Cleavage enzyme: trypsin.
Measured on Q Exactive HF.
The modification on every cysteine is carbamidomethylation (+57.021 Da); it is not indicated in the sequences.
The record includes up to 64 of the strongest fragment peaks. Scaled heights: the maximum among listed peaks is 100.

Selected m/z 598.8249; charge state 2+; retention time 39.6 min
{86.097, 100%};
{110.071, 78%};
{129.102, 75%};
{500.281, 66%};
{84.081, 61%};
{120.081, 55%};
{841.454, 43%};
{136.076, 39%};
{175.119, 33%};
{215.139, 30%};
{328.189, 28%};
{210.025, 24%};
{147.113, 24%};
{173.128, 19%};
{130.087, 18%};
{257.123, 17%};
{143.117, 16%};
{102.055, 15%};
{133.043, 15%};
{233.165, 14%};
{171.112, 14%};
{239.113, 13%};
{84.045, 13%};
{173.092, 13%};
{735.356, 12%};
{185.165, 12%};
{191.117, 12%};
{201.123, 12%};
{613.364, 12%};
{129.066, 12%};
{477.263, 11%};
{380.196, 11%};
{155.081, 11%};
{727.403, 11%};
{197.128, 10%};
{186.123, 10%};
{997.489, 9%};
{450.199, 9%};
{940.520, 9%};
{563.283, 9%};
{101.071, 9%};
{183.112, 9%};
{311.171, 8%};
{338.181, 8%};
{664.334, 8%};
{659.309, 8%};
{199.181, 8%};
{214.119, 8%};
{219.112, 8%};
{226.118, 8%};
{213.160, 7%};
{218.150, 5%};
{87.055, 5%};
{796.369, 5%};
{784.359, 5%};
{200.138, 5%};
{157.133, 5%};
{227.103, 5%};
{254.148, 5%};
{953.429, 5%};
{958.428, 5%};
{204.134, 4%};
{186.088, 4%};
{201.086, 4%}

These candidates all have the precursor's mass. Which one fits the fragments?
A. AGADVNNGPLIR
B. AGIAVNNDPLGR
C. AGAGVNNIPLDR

(C)
Ion types: b and y; matched: 3 for A, 2 for B and 8 for C.

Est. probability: 0.99
Peaks accounted for: 86.097 -> immonium L/I | 87.055 -> immonium N | 101.071 -> a2 | 129.066 -> b2 | 175.119 -> y1 | 186.088 -> GAG internal | 239.113 -> b4-H2O | 257.123 -> b4 | 338.181 -> b5-H2O | 500.281 -> y4 | 613.364 -> y5 | 727.403 -> y6 | 841.454 -> y7 | 940.520 -> y8